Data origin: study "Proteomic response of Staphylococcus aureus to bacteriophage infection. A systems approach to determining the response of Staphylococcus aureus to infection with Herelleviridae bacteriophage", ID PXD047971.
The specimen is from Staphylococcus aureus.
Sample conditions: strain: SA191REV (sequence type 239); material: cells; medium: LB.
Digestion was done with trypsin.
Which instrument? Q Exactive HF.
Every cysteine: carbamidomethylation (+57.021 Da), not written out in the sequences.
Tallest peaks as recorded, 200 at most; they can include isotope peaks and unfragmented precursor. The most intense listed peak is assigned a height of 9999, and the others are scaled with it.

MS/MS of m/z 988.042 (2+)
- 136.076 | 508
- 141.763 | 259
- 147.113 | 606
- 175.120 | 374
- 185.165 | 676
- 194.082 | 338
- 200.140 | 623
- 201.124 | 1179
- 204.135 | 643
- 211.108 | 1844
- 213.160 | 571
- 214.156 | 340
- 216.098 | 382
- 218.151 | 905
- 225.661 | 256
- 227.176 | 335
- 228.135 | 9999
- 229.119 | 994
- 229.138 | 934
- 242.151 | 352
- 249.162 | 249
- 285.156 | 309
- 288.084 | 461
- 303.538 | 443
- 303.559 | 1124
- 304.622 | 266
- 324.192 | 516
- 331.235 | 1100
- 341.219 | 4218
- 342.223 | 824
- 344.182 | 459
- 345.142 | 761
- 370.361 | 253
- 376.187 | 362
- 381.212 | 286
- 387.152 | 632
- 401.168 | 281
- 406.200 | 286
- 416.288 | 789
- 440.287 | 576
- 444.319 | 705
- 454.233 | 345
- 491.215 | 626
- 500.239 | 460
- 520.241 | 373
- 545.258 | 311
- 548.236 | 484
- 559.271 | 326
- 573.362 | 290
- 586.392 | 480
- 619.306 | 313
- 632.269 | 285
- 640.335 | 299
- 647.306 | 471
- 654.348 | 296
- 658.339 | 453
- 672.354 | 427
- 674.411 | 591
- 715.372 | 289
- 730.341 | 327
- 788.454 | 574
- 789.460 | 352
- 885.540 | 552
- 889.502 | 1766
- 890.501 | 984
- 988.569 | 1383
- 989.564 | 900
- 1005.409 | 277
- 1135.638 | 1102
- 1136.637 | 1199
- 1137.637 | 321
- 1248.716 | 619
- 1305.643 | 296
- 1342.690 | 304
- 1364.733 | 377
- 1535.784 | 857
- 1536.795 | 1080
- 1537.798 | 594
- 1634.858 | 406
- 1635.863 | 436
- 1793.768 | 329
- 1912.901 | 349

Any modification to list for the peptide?
None to report.

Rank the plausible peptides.
VQLVGDDLFVTNTEILAK
Probability: 99%

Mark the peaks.
y1 at 147.113, y2 at 218.151, y3 at 331.235, y4 at 444.319, y5 at 573.362, y6 at 674.411, y7 at 788.454, y8 at 889.502, y10 at 1135.638, y11 at 1248.716, y14 at 1535.784, y15 at 1634.858, b2 at 228.135, b3 at 341.219, b4 at 440.287, y2-NH3 at 201.124, b2-NH3 at 211.108, b3-NH3 at 324.192, a2 at 200.140, int(LV-CO) at 185.165, int(LV) at 213.160, int(QL-CO) at 214.156, int(TN) at 216.098, int(IL) at 227.176, int(DL) at 229.119, int(QL) at 242.151, int(GDD) at 288.084, int(TEI) at 344.182, int(NTE) at 345.142, int(DLF) at 376.187, int(VGDD) at 387.152, int(GDDL) at 401.168, int(DDLF) at 491.215, b2 M+1 at 229.138, b3 M+1 at 342.223, y7 M+1 at 789.460, y8 M+1 at 890.501, y10 M+1 at 1136.637, y10 M+2 at 1137.637, y14 M+1 at 1536.795, y14 M+2 at 1537.798, y15 M+1 at 1635.863

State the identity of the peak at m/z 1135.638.
It is y10 at m/z 1135.638: the last 10 residues (FVTNTEILAK), charge 1+.